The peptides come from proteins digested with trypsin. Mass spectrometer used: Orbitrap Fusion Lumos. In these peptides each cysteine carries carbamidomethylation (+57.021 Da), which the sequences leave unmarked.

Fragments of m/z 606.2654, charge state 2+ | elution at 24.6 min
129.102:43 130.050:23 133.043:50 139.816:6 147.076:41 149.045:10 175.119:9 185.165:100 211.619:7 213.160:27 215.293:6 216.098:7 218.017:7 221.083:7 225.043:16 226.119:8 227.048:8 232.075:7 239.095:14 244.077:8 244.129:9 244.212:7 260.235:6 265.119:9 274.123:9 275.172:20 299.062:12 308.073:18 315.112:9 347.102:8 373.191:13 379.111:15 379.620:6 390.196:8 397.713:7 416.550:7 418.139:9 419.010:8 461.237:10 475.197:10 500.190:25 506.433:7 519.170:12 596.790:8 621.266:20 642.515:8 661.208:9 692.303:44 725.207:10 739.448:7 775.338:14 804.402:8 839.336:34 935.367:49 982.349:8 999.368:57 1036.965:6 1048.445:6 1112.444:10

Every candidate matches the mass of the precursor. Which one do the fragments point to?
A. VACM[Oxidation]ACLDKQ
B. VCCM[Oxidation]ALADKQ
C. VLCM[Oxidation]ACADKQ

Option: C; peptide: VLCM[Oxidation]ACADKQ. How many b and y ions does each candidate match? 4 for A, 5 for B and 12 for C.

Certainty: 0.99
Assigned peaks: {"185.165": "a2", "999.368": "y8", "133.043": "Imm-C(cam)", "935.367": "y8-CH4SO", "692.303": "y6", "147.076": "y1", "839.336": "y7", "213.160": "b2", "500.190": "y8++", "130.050": "y1-NH3", "621.266": "y5", "275.172": "y2", "308.073": "internal CM[Oxidation]", "379.111": "internal CM[Oxidation]A", "775.338": "y7-CH4SO", "373.191": "b3", "461.237": "y4", "475.197": "internal CADK", "1112.444": "y9", "274.123": "internal LC", "244.129": "internal DK", "418.139": "internal ACAD", "982.349": "y8-NH3", "347.102": "internal CAD", "390.196": "y3", "232.075": "internal AC"}